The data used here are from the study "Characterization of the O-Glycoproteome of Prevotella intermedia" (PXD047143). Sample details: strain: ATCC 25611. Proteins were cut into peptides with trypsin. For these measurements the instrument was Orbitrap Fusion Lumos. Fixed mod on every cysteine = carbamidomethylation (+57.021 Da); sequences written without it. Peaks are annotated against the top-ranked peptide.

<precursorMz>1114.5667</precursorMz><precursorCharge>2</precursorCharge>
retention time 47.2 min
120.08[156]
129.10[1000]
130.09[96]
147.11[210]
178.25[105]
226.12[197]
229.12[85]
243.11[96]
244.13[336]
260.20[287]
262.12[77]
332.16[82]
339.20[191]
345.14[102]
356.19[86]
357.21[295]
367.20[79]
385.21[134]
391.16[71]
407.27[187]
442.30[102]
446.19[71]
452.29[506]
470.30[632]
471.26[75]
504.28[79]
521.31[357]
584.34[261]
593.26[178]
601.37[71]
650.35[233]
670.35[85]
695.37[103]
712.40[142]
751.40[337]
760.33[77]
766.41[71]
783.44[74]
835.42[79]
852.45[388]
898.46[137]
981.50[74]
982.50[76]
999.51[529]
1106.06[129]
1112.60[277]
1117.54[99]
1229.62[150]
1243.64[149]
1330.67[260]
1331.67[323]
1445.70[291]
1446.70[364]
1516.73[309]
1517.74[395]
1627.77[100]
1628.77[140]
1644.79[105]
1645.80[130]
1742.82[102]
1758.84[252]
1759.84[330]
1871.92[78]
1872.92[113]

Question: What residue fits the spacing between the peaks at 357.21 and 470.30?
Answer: Between the peaks lies a gap of 113.09, matching leucine or isoleucine (L/I), for which the residue mass is 113.08.

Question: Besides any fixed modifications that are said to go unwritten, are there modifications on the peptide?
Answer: No, none to report.

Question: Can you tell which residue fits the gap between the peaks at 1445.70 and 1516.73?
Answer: Delta = 71.03; match: alanine (A) (residue mass 71.04).

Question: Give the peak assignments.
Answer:
y1-H2O 129.10
b4 470.30
y8 999.51
b4-H2O 452.29
y13 iso1 1517.74
y7 852.45
y12 iso1 1446.70
y4 521.31
y6 751.40
internal-DK 244.13
y15 iso1 1759.84
y11 iso1 1331.67
y13 1516.73
b3 357.21
y12 1445.70
y2 260.20
y9 1112.60
b5 584.34
y11 1330.67
y15 1758.84
y5 650.35
y1 147.11
b3-H2O 339.20
y3 407.27
immonium F 120.08
b11 1229.62
y10 1243.64
b6 712.40
y14-NH3 iso1 1628.77
b8 898.46
y14 iso1 1645.80
precursor-NH3++ 1106.06
y16 iso1 1872.92
y14 1644.79
b6-NH3 695.37
a4 442.30
internal-TEN 345.14
y14-NH3 1627.77
y1-NH3 130.09
internal-NQ 243.11
internal-LNQ 356.19
b2 229.12
internal-SMI 332.16
y4-NH3 504.28
y7-NH3 835.42
y16 1871.92
internal-NF 262.12
y8-NH3 982.50
internal-DKLN 471.26
b7 783.44
y8-H2O 981.50
b7-NH3 766.41
internal-ENF 391.16
internal-TTEN 446.19

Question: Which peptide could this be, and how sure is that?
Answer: IDKLNQADSMIFTTENFLK
Match probability: 99%

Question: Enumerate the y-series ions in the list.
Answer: y1, y2, y3, y4, y5, y6, y7, y8, y9, y10, y11, y12, y13, y14, y15 and y16.

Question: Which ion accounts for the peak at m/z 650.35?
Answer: Identity of m/z 650.35: y5 - the last 5 residues (ENFLK), charge 1+.

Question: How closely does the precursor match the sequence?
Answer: The calculated m/z equals 1114.5670; accordingly, the error equals -0.3 ppm.